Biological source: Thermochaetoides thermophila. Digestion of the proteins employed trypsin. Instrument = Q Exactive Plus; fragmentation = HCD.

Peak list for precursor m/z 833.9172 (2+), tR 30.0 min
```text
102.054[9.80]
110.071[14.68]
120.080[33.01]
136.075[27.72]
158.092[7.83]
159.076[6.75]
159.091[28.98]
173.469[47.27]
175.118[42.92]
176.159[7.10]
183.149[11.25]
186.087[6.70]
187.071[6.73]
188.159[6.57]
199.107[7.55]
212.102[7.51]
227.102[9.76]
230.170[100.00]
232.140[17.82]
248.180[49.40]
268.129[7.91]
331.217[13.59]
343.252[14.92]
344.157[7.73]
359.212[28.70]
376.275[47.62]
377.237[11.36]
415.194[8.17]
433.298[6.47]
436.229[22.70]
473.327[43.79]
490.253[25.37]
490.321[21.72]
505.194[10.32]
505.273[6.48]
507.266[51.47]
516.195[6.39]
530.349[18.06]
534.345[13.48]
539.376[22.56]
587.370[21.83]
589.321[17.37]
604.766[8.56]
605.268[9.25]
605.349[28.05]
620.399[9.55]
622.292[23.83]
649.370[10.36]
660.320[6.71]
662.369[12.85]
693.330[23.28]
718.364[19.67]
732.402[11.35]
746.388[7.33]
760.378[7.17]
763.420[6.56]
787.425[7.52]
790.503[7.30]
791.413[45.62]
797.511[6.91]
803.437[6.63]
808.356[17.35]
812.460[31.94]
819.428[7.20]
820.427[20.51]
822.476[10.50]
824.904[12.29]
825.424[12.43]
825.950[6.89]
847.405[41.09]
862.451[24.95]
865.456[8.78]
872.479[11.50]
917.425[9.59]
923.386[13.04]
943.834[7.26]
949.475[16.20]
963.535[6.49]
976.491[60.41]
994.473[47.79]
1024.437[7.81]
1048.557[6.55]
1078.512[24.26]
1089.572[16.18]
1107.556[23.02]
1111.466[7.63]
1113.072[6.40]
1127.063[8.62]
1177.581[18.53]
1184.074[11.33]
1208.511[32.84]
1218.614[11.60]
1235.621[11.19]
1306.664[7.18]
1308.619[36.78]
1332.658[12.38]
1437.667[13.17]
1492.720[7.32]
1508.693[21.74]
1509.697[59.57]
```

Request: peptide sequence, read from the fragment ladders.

Given a precursor m/z of 833.9172 and a charge of 2+, the neutral mass equals 1665.820 Da.

y ions: C-terminus first, starting mass water plus a proton (19.018):
y1 175.118: +156.100 = R
y? 820.427: +645.309 = a gap, left open
y? 949.475: +129.048 = E
y? 1078.512: +129.037 = E
y? 1177.581: +99.069 = V
y? 1308.619: +131.038 = M
Interval from the last y ion to the full peptide (MH+): 358.21 = E with the terminal +229.16

For the b series, read from the N-terminus and start from a proton (1.007):
b1 359.212: +358.205 = E with the terminal +229.16
b2 490.253: +131.041 = M
b3 589.321: +99.068 = V
b4 718.364: +129.043 = E
b5 847.405: +129.041 = E
b6 994.473: +147.068 = F
b7 1107.556: +113.083 = L/I
b8 1235.621: +128.065 = Q
b9 1306.664: +71.043 = A
b11 1492.720: +186.056 = possibly A + D, or E + G (order not shown)
MH+ minus water minus the last b ion: 156.10 = R

These steps get as far as [TMT6plex]-EMVEEFLQA{186.056}R, leaving the gaps open. L = Leu or Ile.

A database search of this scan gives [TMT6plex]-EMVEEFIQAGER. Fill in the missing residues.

186.056: GE, 186.064 by calculation
Calculated mass 1665.824 Da; observed 1665.820 Da.

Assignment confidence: almost certain
Peak identities: 102.054 (immonium E) | 120.080 (immonium F) | 158.092 (y1-17) | 175.118 (y1) | 230.170 (intact tag) | 331.217 (a1) | 344.157 (y3-17) | 359.212 (b1) | 415.194 (y4-17) | 490.253 (b2) | 589.321 (b3) | 718.364 (b4) | 820.427 (y7) | 824.904 (precursor-18^2) | 847.405 (b5) | 949.475 (y8) | 994.473 (b6) | 1078.512 (y9) | 1107.556 (b7) | 1177.581 (y10) | 1235.621 (b8) | 1306.664 (b9) | 1308.619 (y11) | 1492.720 (b11)